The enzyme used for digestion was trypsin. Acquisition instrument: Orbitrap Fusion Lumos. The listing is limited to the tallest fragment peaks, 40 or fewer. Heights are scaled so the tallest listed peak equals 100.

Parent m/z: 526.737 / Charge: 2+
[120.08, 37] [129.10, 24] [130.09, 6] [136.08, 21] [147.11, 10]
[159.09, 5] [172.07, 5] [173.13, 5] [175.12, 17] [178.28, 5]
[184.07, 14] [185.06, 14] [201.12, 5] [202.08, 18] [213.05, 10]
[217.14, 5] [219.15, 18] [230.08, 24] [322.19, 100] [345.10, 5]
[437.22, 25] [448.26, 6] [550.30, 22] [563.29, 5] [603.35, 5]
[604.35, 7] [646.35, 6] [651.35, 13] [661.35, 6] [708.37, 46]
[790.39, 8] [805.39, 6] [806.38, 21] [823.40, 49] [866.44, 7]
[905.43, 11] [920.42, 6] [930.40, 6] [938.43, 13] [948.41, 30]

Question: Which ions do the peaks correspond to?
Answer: 175.12 is y1; 322.19 is y2; 437.22 is y3; 550.30 is y4; 651.35 is y5; 708.37 is y6; 823.40 is y7; 938.43 is y8; 230.08 is b2; 345.10 is b3; 805.39 is y7-H2O; 213.05 is b2-NH3; 202.08 is a2; 120.08 is F immonium

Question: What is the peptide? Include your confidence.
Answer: NDDGTIDFR [almost certain]

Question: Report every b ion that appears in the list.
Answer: b2 and b3.